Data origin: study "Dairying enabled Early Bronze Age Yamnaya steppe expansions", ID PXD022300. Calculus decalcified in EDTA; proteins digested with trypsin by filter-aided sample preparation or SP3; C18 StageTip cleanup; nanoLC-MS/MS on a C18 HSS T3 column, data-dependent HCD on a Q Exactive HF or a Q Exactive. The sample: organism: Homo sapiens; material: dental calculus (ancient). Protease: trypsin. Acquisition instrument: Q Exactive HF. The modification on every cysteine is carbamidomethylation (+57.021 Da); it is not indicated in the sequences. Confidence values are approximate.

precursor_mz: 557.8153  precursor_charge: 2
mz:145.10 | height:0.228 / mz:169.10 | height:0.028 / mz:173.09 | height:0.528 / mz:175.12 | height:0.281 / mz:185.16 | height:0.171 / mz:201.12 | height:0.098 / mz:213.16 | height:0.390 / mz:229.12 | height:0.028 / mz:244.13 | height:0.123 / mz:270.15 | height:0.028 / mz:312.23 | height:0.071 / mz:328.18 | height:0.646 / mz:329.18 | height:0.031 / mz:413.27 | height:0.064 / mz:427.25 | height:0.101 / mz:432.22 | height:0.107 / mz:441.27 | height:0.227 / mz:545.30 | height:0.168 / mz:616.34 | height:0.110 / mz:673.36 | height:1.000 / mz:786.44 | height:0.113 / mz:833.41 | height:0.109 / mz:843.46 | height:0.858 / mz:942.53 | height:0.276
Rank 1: TAVGLGALAAN(deam)R, 0.95
Mods: deamidation on N11
Calculated monoisotopic mass: 1113.6142 Da
Mass error: +1.6 ppm
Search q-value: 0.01
Peak identities:
673.36	y7
843.46	y9
173.09	b2
175.12	y1
942.53	y10
145.10	a2
545.30	y5
786.44	y8
616.34	y6
432.22	y4
329.18	b4